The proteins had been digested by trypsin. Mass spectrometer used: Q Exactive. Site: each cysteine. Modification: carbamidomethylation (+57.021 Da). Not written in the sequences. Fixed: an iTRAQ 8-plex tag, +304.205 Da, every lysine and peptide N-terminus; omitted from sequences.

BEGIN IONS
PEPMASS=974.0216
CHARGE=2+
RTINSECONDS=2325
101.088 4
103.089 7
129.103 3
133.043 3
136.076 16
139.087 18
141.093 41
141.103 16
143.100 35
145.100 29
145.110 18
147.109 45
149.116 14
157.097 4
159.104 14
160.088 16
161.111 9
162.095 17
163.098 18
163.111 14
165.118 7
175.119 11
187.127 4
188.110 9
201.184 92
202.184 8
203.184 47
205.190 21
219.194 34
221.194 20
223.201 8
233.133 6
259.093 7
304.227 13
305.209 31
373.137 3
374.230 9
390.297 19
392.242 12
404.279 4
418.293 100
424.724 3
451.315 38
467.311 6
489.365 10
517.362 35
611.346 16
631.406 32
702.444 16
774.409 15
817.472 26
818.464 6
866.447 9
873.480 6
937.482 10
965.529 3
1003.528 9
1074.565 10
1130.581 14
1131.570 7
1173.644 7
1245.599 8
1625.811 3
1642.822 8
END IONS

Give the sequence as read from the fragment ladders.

From precursor m/z 974.0216 and charge 2+, the neutral mass comes to 1946.029 Da.

y ions read from the C-terminal end; the starting point is water plus a proton (19.018):
y1 451.315: +432.297 = K(+304.21)
y2 611.346: +160.031 = C(+57.02)
y3 774.409: +163.063 = Y
y4 873.480: +99.071 = V
y? 1130.581: +257.101 = a gap, perhaps A + W, or C(+57.02) + P, or E + Q
y? 1245.599: +115.018 = a mass that would fit D
Last y -> MH+ (whole peptide): 701.44 = residues left unassigned

b series, read from the N-terminus, beginning at a proton (1.007):
b1 418.293: +417.286 = L/I with the terminal +304.21
b2 517.362: +99.069 = V
b3 631.406: +114.044 = N
b4 702.444: +71.038 = A
b5 817.472: +115.028 = a mass that would fit D
b7 1003.528: +186.056 = a gap, perhaps A + D, or E + G
b8 1074.565: +71.037 = A
b9 1173.644: +99.079 = V
Step from the final b ion to the whole peptide (MH+ - H2O): 755.38 = residues left unassigned

Together the steps give LVNA<gap 115.028><gap 186.056>AVYCK, with each open stretch written as its mass. L is written for L/I.

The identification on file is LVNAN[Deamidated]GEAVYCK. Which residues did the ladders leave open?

N[Deamidated] accounts for the 115.028 gap (calc. 115.027).
GE accounts for the 186.056 gap (calc. 186.064).
Its calculated mass is 1946.039 Da, and the precursor gives 1946.029.

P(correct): 0.99
Matched peaks:
| m/z | ion |
|---|---|
| 418.293 | b1 |
| 451.315 | y1 |
| 517.362 | b2 |
| 631.406 | b3 |
| 305.209 | tag ion |
| 817.472 | b5 |
| 390.297 | a1 |
| 136.076 | Imm-Y |
| 702.444 | b4 |
| 611.346 | y2 |
| 774.409 | y3 |
| 1130.581 | y7 |
| 1074.565 | b8 |
| 489.365 | a2 |
| 1003.528 | b7 |
| 1245.599 | y8 |
| 1173.644 | b9 |
| 873.480 | y4 |
| 133.043 | Imm-C(cam) |
| 965.529 | parent-NH3++ |